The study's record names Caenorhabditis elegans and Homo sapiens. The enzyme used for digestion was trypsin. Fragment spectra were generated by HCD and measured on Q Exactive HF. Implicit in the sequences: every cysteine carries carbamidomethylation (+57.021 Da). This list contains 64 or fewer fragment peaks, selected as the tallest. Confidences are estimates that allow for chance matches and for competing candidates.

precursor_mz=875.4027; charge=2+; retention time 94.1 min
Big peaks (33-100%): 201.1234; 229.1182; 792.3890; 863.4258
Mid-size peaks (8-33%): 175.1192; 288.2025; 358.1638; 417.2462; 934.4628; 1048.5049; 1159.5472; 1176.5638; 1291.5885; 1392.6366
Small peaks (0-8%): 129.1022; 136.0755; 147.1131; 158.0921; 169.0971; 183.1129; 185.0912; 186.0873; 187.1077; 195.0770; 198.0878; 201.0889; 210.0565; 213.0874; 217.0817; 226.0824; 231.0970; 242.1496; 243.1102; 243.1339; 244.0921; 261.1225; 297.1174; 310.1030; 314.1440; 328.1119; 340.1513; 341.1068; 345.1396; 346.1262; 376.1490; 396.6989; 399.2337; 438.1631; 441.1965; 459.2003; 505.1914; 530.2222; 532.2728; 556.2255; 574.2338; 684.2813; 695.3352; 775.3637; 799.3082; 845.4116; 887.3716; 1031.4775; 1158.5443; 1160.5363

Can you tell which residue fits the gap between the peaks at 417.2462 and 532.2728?
Peak-to-peak difference 115.0266; matches aspartate (D), residue mass 115.0269.

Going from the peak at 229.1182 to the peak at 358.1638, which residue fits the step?
The gap is 129.0456, which matches glutamate (E), residue mass 129.0426.

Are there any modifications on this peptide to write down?
Negative.

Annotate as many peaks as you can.
* 792.39 = y6
* 201.12 = a2
* 863.43 = y7
* 229.12 = b2
* 934.46 = y8
* 1048.50 = y9
* 175.12 = y1
* 417.25 = y3
* 288.20 = y2
* 1392.64 = y12
* 1291.59 = y11
* 358.16 = b3
* 1176.56 = y10
* 1159.55 = y10-NH3
* 213.09 = int. ET-H2O
* 136.08 = immonium Y
* 244.09 = int. DQ
* 328.11 = int. ETD-H2O
* 376.15 = int. PYD
* 505.19 = int. PYDE
* 345.14 = int. TDQ
* 532.27 = y4
* 775.36 = y6-NH3
* 695.34 = y5
* 1031.48 = y9-NH3
* 556.23 = b5-H2O
* 441.20 = b4-H2O
* 217.08 = int. TD
* 231.10 = int. ET
* 574.23 = b5
* 314.14 = int. QNA
* 887.37 = b8
* 169.10 = int. AP
* 261.12 = int. PY
* 243.13 = int. LE
* 243.11 = int. QN
* 684.28 = b6-H2O
* 340.15 = b3-H2O
* 346.13 = int. ETD
* 799.31 = b7-NH3
* 845.41 = y7-H2O
* 158.09 = y1-NH3
* 186.09 = int. NA
* 1158.54 = y10-H2O
* 399.23 = y3-H2O

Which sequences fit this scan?
DLETDQNAAPYDELR
Confidence: 0.99

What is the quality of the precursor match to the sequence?
Referenced to the computed m/z of 875.3999, the error is +3.2 ppm.

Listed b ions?
b2, b3, b5 and b8.